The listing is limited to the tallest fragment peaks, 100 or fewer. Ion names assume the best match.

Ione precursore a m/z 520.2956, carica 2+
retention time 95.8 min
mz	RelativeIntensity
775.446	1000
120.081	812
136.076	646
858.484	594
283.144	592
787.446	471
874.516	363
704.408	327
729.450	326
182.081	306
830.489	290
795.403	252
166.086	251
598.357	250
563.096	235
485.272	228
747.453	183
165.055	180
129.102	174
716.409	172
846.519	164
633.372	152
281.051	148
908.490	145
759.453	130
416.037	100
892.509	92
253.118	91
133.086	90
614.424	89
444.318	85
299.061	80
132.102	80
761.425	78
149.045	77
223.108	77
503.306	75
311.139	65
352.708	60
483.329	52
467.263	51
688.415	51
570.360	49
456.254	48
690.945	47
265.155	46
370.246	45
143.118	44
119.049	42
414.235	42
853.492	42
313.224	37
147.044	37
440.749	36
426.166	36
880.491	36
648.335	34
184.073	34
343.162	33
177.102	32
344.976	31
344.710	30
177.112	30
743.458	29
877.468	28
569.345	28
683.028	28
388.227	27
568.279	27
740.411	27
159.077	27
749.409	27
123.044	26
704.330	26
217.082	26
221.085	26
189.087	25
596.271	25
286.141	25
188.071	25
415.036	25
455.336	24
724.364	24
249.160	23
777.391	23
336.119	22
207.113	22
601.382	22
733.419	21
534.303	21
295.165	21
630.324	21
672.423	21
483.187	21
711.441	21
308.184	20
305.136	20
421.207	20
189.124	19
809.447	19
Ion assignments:
- 120.081: F immonium
- 136.076: Y immonium
- 283.144: a2
- 729.450: y7
- 795.403: b7
- 908.490: b8
- 892.509: y8
- 614.424: y6
- 444.318: y4
- 132.102: y1
- 311.139: b2
- 370.246: internal GIKA
- 414.235: internal DGIK
- 313.224: internal IKA
- 426.166: b3
- 880.491: a8
- 568.279: a5
- 596.271: b5
- 286.141: internal DGI
- 724.364: b6
- 777.391: b7-H2O
- 336.119: internal YDG
- 483.187: b4
- 711.441: y7-H2O
Proposed peptides:
#1 FYDGIKAIL (confidence 0.99)
Modified residues: none
Calculated mass: 1038.5750 Da
Mass error: +1.6 ppm
Matched intensity: 31%
Likely also present: DAIRLFAAY/2 at m/z 520.28, with y1 182.081, y2 253.118, b4 456.254, b5 569.345, b6 716.409, y6 740.411, b7 787.446, y7 853.492, b8 858.484

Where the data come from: The biological source of the sample is Homo sapiens. Conditions of this sample: material: primary tumor tissue (sigmoid colon); clinical group: colon adenocarcinoma; extract: HLA class I peptides (W6/32 immunoprecipitation). The peptides were analyzed without enzymatic digestion. Instrument: Orbitrap Ascend.